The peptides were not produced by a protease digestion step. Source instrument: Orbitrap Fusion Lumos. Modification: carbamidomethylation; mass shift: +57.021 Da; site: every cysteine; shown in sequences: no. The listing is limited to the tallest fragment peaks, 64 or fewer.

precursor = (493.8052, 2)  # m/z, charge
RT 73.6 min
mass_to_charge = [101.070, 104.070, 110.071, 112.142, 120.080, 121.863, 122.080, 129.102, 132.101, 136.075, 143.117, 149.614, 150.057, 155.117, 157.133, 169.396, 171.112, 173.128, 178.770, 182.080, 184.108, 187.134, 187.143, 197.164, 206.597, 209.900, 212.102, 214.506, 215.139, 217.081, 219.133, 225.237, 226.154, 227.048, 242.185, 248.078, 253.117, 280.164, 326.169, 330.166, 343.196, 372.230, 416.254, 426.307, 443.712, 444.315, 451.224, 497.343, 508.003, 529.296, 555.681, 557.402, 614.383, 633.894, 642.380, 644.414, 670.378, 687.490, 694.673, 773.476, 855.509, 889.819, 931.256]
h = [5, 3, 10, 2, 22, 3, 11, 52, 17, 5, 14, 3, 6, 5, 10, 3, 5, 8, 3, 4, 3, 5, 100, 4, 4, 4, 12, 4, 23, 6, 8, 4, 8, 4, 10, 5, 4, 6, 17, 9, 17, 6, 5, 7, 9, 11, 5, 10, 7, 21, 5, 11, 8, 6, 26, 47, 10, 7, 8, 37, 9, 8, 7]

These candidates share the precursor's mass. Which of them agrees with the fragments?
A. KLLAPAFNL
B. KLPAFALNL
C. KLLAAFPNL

C, which is KLLAAFPNL.

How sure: almost certain
Matched peaks:
132.101 → y1 +L
343.196 → y3 +PN
242.185 → b2 +KL
426.307 → b4 +LA
497.343 → b5 +A
644.414 → b6 +F
855.509 → b8 +PN
326.169 → y3-NH3
120.080 → imm F